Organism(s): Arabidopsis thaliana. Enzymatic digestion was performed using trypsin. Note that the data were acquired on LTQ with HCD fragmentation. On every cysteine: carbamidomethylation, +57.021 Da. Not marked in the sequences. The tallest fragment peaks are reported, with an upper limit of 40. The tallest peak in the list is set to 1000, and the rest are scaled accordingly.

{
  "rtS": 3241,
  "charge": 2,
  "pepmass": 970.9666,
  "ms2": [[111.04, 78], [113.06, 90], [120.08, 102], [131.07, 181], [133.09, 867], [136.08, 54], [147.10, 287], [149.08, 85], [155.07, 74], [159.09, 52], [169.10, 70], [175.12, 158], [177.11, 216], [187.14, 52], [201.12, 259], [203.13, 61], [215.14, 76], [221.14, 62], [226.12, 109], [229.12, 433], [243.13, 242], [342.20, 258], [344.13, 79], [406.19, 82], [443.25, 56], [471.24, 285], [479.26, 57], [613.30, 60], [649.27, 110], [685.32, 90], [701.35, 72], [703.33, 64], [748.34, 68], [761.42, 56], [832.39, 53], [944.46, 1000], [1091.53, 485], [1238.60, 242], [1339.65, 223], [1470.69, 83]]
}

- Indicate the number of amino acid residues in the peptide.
  16 residues.

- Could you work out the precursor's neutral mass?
  It is 1939.919 Da, since (m/z − 1.00728) × 2 gives that value.

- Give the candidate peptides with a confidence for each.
  DIIEMTFFPVVNEACR
Posterior probability: 99%

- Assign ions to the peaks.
  120.08 immonium F | 175.12 y1+ | 201.12 a2+ | 215.14 internal IE-CO | 229.12 b2+ | 243.13 internal IE | 342.20 b3+ | 406.19 y3+ | 471.24 b4+ | 649.27 y5+ | 685.32 b6-H2O+ | 703.33 b6+ | 748.34 y6+ | 832.39 b7-H2O+ | 944.46 y8+ | 1091.53 y9+ | 1238.60 y10+ | 1339.65 y11+ | 1470.69 y12+

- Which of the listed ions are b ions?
  b2, b3, b4 and b6.